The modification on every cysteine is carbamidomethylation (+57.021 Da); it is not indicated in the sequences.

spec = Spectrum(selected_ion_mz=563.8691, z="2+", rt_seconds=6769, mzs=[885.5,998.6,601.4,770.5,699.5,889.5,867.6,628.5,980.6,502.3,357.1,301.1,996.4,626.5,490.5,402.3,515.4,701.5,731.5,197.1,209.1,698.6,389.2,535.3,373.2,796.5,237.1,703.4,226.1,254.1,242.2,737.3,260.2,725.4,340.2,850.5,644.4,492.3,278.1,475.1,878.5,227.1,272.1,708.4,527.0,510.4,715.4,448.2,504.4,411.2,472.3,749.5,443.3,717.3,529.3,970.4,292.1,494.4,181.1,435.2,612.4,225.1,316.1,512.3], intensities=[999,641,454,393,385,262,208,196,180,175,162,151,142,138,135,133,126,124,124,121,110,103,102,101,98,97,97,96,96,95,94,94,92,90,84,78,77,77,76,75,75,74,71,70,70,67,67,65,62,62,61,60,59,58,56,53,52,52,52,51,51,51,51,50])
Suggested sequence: KIDAALIAAIK (0.99)
Theoretical neutral mass: 1125.7121 Da
Mass error: +10.2 ppm
Bonds covered: 10 of 10
From protein: 60S ribosomal protein L6 (CGC20_11040, A0A3Q8IAA6)
Residues: 156-166
Precursor neutral mass: 1125.724 Da
Assignments: y2 +IK 260.2 | y4 +AA 402.3 | y5 +I 515.4 | y6 +L 628.5 | y7 +A 699.5 | y8 +A 770.5 | y9 +D 885.5 | y9²⁺ 443.3 | y10 +I 998.6 | b2 +KI 242.2 | b3 +D 357.1 | b6 +AAL 612.4 | b7 +I 725.4 | b8 +A 796.5 | b9 +A 867.6 | b10 +I 980.6 | b2-NH3 225.1 | b3-NH3 340.2 | b4-NH3 411.2 | b7-NH3 708.4 | b9-NH3 850.5

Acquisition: The sample material stems from Leishmania donovani. Recorded for this sample: strain: HU3; material: promastigote cells; time: mid-logarithmic growth phase; medium: RPMI with 10% fetal bovine serum and hemin. Proteolysis: trypsin. Analysis was carried out on LTQ Orbitrap Velos. Fragment masses are of low resolution, good to about 0.5 m/z.